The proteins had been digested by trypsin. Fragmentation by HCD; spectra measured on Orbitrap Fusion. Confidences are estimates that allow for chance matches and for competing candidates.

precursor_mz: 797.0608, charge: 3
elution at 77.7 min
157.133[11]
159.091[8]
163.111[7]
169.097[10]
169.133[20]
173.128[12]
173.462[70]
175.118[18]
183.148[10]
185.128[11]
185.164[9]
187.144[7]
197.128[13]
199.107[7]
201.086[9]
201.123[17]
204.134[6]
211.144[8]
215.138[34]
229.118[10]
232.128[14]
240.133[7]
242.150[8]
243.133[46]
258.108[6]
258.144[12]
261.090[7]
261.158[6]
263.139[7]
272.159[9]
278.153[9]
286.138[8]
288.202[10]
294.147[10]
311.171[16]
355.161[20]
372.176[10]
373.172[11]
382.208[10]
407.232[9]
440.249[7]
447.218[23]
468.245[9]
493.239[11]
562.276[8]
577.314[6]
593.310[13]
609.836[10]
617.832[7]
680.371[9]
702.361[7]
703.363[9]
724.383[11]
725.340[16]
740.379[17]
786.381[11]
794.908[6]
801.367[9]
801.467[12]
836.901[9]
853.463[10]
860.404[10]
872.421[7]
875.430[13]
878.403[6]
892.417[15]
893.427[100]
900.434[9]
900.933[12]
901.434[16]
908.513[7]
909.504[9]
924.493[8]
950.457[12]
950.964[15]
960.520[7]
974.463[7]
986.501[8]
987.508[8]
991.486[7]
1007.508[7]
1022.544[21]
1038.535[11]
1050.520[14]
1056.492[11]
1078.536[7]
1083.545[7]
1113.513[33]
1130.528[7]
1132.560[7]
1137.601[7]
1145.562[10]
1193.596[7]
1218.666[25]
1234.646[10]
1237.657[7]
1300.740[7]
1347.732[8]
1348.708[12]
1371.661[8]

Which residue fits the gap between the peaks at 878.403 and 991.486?
It works out to 113.083, which fits leucine or isoleucine (L/I) (residue mass 113.084).

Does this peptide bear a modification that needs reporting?
Yes, the peptide has carbamidomethylation on C4 and carbamidomethylation on C19.

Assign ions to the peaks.
175.118 -> y1+ +R, 288.202 -> y2+ +I, 562.276 -> y5+ +GC(cam)G, 725.340 -> y6+ +Y, 893.427 -> y8+ +PA, 447.218 -> y8++, 1056.492 -> y9+ +Y, 1113.513 -> y10+ +G, 185.128 -> b2+ +LA, 878.403 -> b8+, 991.486 -> b9+ +L, 860.404 -> b8-H2O+, 1145.562 -> b11-H2O+, 157.133 -> a2+, 272.159 -> int SLA

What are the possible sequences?
LAAC(cam)FLDSLATLGYPAYGC(cam)GIR (0.99)

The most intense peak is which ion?
m/z 893.427 is due to y8+, that is, the last 8 residues (PAYGCGIR), charge 1+.

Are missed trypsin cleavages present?
It has none.

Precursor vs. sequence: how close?
Since the calculated m/z is 797.0608, the error works out to 0.0 ppm.

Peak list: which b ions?
b2, b8 and b9.